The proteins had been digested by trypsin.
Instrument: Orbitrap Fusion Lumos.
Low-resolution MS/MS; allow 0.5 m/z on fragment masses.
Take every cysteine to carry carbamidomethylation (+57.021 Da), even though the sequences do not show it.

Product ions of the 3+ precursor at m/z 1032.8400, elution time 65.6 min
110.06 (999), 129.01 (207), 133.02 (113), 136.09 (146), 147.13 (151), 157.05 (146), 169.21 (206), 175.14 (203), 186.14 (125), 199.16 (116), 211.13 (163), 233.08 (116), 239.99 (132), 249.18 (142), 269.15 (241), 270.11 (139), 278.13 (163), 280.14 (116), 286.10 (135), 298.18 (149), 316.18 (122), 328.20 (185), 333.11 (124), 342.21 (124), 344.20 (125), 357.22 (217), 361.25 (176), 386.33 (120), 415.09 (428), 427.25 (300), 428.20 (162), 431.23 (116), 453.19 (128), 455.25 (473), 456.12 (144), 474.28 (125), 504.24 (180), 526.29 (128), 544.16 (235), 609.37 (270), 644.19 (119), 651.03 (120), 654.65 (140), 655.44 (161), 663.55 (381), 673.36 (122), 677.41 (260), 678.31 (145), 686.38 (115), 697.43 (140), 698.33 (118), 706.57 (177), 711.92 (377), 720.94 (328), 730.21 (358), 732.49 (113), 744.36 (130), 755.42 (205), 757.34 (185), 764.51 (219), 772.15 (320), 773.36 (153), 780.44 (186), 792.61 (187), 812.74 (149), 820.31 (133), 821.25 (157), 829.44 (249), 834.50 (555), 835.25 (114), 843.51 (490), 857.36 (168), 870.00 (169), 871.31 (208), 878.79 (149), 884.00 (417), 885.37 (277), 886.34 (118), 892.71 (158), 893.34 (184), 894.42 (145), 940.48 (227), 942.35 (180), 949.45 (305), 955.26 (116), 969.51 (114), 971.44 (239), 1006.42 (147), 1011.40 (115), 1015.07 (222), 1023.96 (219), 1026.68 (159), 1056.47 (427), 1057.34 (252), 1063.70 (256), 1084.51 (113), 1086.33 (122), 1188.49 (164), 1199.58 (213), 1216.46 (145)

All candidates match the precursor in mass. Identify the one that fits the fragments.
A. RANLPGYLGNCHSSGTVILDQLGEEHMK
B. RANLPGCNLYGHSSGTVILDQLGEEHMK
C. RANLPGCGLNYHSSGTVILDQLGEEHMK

Option A, RANLPGYLGNCHSSGTVILDQLGEEHMK. b and y ions with a match: 30 for A, 26 for B and 25 for C.

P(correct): 0.99
Labelled peaks:
- imm(H), 110.06
- b16-H2O++, 834.50
- b16++ or y7, 843.51
- b4, 455.25
- y3, 415.09
- b10, 1056.47
- b17-H2O++, 884.00
- y6, 730.21
- b13++, 720.94
- b7, 772.15
- b18++, 949.45
- b8, 885.37
- b6, 609.37
- b12++, 677.41
- b20++, 1063.70
- b10 isotope, 1057.34
- y8, 971.44
- y4, 544.16
- b14++, 764.51
- y10, 1199.58
- a1 or y1-H2O, 129.01
- b9, 942.35
- y2, 278.13
- y1, 147.13
- imm(Y), 136.09
- b11, 1216.46
- b4 isotope, 456.12
- b3, 342.21
- y9, 1086.33
- y5, 673.36
- b8 isotope, 886.34